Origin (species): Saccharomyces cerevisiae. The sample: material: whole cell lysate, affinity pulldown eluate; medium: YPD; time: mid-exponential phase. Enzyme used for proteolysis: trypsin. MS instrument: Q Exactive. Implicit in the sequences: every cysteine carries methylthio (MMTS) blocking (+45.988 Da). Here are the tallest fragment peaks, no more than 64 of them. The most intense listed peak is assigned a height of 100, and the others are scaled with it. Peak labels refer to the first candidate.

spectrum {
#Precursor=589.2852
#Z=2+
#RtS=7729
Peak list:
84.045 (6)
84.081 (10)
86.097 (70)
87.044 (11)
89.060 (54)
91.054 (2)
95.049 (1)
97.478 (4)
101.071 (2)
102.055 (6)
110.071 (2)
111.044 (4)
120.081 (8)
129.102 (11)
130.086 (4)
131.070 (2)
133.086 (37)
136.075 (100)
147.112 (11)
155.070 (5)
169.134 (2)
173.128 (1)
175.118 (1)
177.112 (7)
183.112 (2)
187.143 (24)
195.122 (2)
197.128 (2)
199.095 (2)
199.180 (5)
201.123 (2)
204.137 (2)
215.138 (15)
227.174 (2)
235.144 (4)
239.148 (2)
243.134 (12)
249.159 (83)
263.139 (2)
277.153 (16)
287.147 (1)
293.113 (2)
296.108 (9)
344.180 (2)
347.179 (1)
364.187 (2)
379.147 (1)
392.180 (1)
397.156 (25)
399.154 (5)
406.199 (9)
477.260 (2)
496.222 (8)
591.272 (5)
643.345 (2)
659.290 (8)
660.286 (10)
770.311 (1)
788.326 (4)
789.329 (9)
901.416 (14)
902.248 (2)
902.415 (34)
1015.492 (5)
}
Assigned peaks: 147.112 (y1); 296.108 (y2); 397.156 (y3); 496.222 (y4); 659.290 (y5); 788.326 (y6); 901.416 (y7); 277.153 (b2); 129.102 (y1-H2O); 130.086 (y1-NH3); 379.147 (y3-H2O); 770.311 (y6-H2O); 249.159 (a2); 173.128 (int VT-CO); 183.112 (int VT-H2O); 199.180 (int IL-CO); 201.123 (int VT); 215.138 (int LE-CO); 227.174 (int IL); 235.144 (int YV-CO); 243.134 (int LE); 263.139 (int YV); 293.113 (int EY); 364.187 (int YVT); 392.180 (int EYV); 406.199 (int LEY); 84.045 (immonium E-H2O); 84.081 (immonium K-NH3); 86.097 (immonium L/I); 102.055 (immonium E); 136.075 (immonium Y)
Peptide call: YILEYVTCK [99%]
PTMs: only the fixed ones | Molecular formula: C54H84N10O15S2 | Monoisotopic mass: 1176.5559 Da | Precursor mass error: -0.0 ppm | Intensity explained: 64% | Bonds covered: 7 of 8 | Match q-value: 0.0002 | Taxon: Saccharomyces cerevisiae | Stretches of unproven order: Y1-I2